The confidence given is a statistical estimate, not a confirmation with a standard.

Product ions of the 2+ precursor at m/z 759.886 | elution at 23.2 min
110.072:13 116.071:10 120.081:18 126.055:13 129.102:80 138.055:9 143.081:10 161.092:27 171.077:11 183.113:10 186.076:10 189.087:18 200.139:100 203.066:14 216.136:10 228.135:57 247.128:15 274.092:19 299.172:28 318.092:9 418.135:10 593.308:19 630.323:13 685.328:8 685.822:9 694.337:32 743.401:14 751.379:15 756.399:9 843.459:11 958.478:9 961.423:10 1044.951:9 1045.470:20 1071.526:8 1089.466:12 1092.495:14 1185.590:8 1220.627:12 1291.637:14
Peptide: NLAKGKEESLDSDL
Estimated confidence: 90%
Other contenders: -
Modifications: none
Formula: C63H107N17O26
Explained intensity: 46%
Bond coverage: 6 of 13
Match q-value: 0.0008
Protein's organism: Homo sapiens
Annotated peaks:
- 200.139: a2
- 228.135: b2
- 694.337: b13^2
- 299.172: b3
- 593.308: b11^2
- 751.379: parent-NH3^2
- 247.128: y2
- 1291.637: y12
- 1092.495: y10
- 203.066: internal DS
- 318.092: internal DSD
- 685.822: b13-NH3^2
- 685.328: b13-H2O^2
- 1185.590: b11

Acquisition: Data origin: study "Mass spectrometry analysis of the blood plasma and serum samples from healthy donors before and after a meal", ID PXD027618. The sample analysed here came from Homo sapiens. Sample details: material: blood serum; clinical group: healthy; extract: endogenous peptides (below 10 kDa ultrafiltrate, C18 desalted). Which protease was used? None; the peptides were measured undigested. The spectra were recorded on Q Exactive HF.